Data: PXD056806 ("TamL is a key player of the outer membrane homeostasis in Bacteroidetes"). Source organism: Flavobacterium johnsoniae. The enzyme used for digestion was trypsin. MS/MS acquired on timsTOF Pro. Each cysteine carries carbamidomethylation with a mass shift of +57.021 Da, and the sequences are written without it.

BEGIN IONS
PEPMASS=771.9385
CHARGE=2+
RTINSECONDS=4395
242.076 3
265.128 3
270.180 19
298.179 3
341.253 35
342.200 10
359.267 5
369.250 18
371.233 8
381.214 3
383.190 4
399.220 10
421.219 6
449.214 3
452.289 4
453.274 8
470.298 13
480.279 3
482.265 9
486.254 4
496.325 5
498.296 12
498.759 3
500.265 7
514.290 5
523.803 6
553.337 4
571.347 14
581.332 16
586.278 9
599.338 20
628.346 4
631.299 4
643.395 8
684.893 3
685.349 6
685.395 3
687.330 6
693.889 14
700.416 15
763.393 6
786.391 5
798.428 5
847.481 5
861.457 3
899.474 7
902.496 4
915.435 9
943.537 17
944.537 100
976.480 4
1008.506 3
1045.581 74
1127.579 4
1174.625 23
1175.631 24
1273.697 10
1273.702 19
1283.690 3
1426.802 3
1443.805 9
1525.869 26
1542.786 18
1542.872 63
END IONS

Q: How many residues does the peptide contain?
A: It has 14 residues.

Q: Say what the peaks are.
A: 359.267 y3 | 496.325 y4 | 643.395 y5 | 700.416 y6 | 847.481 y7 | 944.537 y8 | 1045.581 y9 | 1174.625 y10 | 1273.697 y11 | 693.889 y12++ | 1443.805 y13 | 270.180 b3 | 369.250 b4 | 498.296 b5 | 599.338 b6 | 1283.690 b12 | 341.253 y3-H2O | 514.290 y9-H2O++ | 628.346 y11-H2O++ | 684.893 y12-H2O++ | 480.279 b5-H2O | 581.332 b6-H2O | 470.298 a5 | 571.347 a6 | 1542.872 p | 342.200 LVE internal | 586.278 PFGFH internal | 685.349 PFGFHV internal | 685.395 y12-H2O++ isotope | 1175.631 y10 isotope

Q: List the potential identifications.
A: VGLVETPFGFHVIK (confidence 0.99)

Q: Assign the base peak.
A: Peak at m/z 944.537, assigned y8: the last 8 residues (PFGFHVIK), charge 1+.

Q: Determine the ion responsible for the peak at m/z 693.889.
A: You are looking at y12++ at m/z 693.889, which corresponds to the last 12 residues (LVETPFGFHVIK), charge 2+.

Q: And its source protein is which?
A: Periplasmic chaperone PpiD (SAMN05444388_101527, A0A1M6QR55), residues 431 to 444.